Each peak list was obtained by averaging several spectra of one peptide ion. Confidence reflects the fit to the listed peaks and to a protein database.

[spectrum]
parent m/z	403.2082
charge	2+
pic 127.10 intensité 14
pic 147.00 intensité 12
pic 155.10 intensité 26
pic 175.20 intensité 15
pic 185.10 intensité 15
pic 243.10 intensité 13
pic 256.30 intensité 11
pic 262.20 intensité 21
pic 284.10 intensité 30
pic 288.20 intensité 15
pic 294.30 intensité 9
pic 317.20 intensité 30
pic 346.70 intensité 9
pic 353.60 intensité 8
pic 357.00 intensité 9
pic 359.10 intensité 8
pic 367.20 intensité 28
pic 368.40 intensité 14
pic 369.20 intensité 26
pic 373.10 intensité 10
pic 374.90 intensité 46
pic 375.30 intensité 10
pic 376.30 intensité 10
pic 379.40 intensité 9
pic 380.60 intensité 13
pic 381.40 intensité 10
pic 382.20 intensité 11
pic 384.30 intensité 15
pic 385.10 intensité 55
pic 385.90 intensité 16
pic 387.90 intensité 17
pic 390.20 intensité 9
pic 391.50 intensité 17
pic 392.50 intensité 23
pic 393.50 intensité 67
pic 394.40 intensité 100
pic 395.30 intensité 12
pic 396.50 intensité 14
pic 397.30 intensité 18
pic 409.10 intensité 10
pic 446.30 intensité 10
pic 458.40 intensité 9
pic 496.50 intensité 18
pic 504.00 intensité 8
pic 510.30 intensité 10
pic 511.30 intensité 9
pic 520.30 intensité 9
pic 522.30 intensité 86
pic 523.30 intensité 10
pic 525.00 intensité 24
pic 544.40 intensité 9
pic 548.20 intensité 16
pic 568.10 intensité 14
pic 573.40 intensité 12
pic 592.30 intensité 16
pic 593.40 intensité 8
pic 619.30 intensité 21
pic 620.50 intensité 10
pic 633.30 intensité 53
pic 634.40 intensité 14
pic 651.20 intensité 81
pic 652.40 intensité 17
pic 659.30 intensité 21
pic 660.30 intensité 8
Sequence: GPELFDK [99%]
Formula: C37H56N8O12
Calculated mass: 804.4018 Da
Intensity explained: 36%
Bonds covered: 6 of 6
Protein: ATPase family gene 2 protein (afg2, O60058)
Residues: 615-621
Matched peaks:
* 262.20 = y2
* 522.30 = y4
* 651.20 = y5
* 374.90 = y6²⁺
* 155.10 = b2
* 284.10 = b3
* 397.30 = b4
* 659.30 = b6
* 127.10 = a2
* 394.40 = precursor-H2O²⁺
* 523.30 = y4 iso1
* 660.30 = b6 iso1

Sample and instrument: The specimen is from Schizosaccharomyces pombe. Frag. method: CID. MS2 resolution: low (0.5 m/z tolerance).